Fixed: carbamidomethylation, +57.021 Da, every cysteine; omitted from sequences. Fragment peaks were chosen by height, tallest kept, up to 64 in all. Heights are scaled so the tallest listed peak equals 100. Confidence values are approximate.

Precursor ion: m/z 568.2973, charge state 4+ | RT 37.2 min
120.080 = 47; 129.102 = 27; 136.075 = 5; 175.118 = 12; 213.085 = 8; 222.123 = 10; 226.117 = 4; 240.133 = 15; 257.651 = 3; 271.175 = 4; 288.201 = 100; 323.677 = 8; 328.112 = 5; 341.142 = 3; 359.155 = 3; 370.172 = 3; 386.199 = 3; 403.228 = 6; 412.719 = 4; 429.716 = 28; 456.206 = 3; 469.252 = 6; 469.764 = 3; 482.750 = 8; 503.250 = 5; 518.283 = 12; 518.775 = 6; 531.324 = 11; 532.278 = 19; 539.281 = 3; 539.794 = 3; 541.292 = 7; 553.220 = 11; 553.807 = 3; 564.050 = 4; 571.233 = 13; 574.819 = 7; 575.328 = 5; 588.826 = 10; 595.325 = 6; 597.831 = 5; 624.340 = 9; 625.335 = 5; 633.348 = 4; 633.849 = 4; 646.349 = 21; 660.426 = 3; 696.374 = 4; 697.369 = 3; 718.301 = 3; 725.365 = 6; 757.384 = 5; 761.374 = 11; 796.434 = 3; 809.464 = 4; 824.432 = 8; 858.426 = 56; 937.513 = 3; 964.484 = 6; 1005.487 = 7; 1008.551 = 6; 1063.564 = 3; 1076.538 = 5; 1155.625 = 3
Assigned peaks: 175.12 = y1+ +R, 288.20 = y2+ +L, 403.23 = y3+ +D, 531.32 = y4+ +K, 646.35 = y5+ +D, 323.68 = y5++, 761.37 = y6+ +D, 858.43 = y7+ +P, 429.72 = y7++, 1005.49 = y8+ +F, 503.25 = y8++, 1076.54 = y9+ +A, 386.20 = b3+ +EKQ, 541.29 = b11++, 597.83 = b12++ +L, 633.35 = b13++ +A, 271.18 = y2-NH3+, 257.65 = y4-NH3++, 240.13 = b2-H2O+, 595.33 = b5-H2O+, 964.48 = b10-H2O+, 482.75 = b10-H2O++, 1063.56 = b11-H2O+, 532.28 = b11-H2O++, 588.83 = b12-H2O++, 624.34 = b13-H2O++, 213.09 = internal PD, 328.11 = internal PDD, 359.16 = internal DDK, 370.17 = internal PGSGA, 456.21 = internal PDDK, 571.23 = internal PDDKD, 120.08 = F immonium, 633.85 = b13++ M+1
Putative peptide: EKQARPGSGAVLAFPDDKDLR [firm, 98%]
Mods: none
Calculated mass: 2269.1815 Da
Precursor error: -9.4 ppm
Intensity explained: 73%
From protein: Kinesin-like protein KIF25 (KIF25, Q9UIL4)
Position in protein: 11-31
Measured neutral mass: 2269.160 Da

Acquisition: The sample was prepared from Homo sapiens. Digestion of the proteins employed trypsin. Peptides were fragmented with HCD.